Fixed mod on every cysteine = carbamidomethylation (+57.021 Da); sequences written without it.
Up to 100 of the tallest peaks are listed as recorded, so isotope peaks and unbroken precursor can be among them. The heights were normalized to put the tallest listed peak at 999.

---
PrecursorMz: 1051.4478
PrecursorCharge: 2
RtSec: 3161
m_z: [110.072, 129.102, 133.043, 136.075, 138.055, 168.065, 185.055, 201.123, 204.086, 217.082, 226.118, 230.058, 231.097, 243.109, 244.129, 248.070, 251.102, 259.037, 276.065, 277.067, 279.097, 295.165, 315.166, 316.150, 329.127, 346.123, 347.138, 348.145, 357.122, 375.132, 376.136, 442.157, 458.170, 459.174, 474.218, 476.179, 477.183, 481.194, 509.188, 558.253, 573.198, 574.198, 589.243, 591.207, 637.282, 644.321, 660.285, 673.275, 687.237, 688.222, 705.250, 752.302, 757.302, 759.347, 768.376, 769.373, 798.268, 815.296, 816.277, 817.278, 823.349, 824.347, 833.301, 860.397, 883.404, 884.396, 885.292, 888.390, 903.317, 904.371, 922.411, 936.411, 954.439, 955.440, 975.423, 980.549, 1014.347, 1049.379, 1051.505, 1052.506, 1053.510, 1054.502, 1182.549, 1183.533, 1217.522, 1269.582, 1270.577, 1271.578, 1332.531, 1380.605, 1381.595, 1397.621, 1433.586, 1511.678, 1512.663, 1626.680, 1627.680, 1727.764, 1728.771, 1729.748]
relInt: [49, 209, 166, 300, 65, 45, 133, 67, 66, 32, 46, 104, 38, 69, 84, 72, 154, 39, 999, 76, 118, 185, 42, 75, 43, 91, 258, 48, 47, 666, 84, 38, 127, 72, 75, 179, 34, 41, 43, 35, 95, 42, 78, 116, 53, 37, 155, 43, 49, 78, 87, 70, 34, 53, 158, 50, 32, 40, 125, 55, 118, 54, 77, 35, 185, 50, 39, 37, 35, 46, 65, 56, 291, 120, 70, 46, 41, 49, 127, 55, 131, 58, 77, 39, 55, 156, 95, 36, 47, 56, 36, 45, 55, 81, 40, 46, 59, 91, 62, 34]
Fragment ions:
| m/z | ion |
|---|---|
| 295.165 | y2 +YL |
| 768.376 | y6 |
| 883.404 | y7 +D |
| 954.439 | y8 +A |
| 1053.510 | y9 +V |
| 1182.549 | y10 +E |
| 1269.582 | y11 +S |
| 1397.621 | y12 +Q |
| 1511.678 | y13 +N |
| 1727.764 | y15 +TD |
| 276.065 | b2 +CD |
| 375.132 | b3 +V |
| 476.179 | b4 +T |
| 591.207 | b5 +D |
| 705.250 | b6 +N |
| 833.301 | b7 +Q |
| 1049.379 | b9 +SE |
| 904.371 | b16^2+ |
| 1380.605 | y12-17 |
| 357.122 | b3-18 |
| 458.170 | b4-18 |
| 573.198 | b5-18 |
| 687.237 | b6-18 |
| 688.222 | b6-17 |
| 815.296 | b7-18 |
| 816.277 | b7-17 |
| 903.317 | b8-17 |
| 133.043 | a1 |
| 248.070 | a2 |
| 347.138 | a3 |
| 201.123 | internal VT |
| 217.082 | internal TD |
| 231.097 | internal TE |
| 243.109 | internal NQ |
| 244.129 | internal DK |
| 251.102 | internal DY-28 |
| 279.097 | internal DY |
| 315.166 | internal ADK |
| 316.150 | internal DVT |
| 346.123 | internal TED |
| 474.218 | internal DKTE |
| 509.188 | internal TEDY |
| 136.075 | immonium Y |
| 277.067 | b2 isotope |
| 348.145 | a3 isotope |
| 376.136 | b3 isotope |
| 459.174 | b4-18 isotope |
| 477.183 | b4 isotope |
| 574.198 | b5-18 isotope |
| 769.373 | y6 isotope |
| 817.278 | b7-17 isotope |
| 955.440 | y8 isotope |
| 1270.577 | y11 isotope |
| 1271.578 | y11 2nd isotope |
| 1728.771 | y15 isotope |
Proposed peptides:
  CDVTDNQSEVADKTEDYL, probability 0.99
Theoretical neutral mass: 2100.8794 Da
Mass error: +0.8 ppm
Bond coverage: 12 of 17
Organism: Homo sapiens
Order not shown by the fragments: C1-D2, K13-D16, Y17-L18

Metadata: Taxon: Homo sapiens. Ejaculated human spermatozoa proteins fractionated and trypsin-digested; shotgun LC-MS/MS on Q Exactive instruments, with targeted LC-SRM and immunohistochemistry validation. For these spectra the fragmentation method was HCD.